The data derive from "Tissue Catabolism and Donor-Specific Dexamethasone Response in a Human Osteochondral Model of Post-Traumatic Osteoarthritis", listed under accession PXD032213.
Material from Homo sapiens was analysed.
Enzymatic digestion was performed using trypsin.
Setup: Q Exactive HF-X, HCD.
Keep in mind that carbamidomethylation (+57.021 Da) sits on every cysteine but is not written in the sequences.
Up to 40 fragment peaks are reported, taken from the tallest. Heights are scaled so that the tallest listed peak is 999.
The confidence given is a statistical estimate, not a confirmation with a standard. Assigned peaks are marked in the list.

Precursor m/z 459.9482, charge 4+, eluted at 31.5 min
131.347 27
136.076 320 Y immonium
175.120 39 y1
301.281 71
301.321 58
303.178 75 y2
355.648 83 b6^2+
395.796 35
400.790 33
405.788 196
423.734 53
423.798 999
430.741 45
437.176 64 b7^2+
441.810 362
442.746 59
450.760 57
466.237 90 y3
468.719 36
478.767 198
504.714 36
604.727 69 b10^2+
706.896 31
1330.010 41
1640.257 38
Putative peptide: DRN[Deamidated]GHEYYGDYYQR
Certainty: 0.85
Alternative assignments: -
PTMs: deamidation on N3 | Chemical formula: C80H105N23O28 | Calculated monoisotopic mass: 1835.7499 Da | Explained intensity: 24% | Bond coverage: 6 of 13 | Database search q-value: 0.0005 | Neutral mass: 1835.764 Da